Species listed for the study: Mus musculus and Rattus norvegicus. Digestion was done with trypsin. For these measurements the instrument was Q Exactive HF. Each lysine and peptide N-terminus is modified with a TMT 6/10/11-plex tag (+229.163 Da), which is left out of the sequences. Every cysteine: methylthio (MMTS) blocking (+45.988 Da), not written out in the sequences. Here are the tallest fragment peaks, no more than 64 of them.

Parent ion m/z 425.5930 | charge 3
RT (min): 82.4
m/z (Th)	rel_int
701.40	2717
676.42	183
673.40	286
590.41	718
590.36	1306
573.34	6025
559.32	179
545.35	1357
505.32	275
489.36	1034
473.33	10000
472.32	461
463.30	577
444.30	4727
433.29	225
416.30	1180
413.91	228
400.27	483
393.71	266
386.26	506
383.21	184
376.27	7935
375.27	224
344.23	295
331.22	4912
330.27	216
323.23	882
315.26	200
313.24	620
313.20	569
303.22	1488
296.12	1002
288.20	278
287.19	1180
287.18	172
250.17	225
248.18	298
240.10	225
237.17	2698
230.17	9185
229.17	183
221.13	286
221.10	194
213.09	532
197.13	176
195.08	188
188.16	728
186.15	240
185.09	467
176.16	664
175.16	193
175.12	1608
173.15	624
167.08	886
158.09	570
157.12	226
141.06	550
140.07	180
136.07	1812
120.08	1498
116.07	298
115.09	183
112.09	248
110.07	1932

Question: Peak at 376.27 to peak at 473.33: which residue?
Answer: For a gap of 97.06, the match is proline (P), with residue mass 97.05.

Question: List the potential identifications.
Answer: TLEQTPK
Conf.: very likely

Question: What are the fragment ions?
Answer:
230.17 → tag ion
237.17 → y2^2
303.22 → a1
331.22 → b1
376.27 → y1
416.30 → a2
444.30 → b2
473.33 → y2
545.35 → a3
573.34 → b3
673.40 → a4
701.40 → b4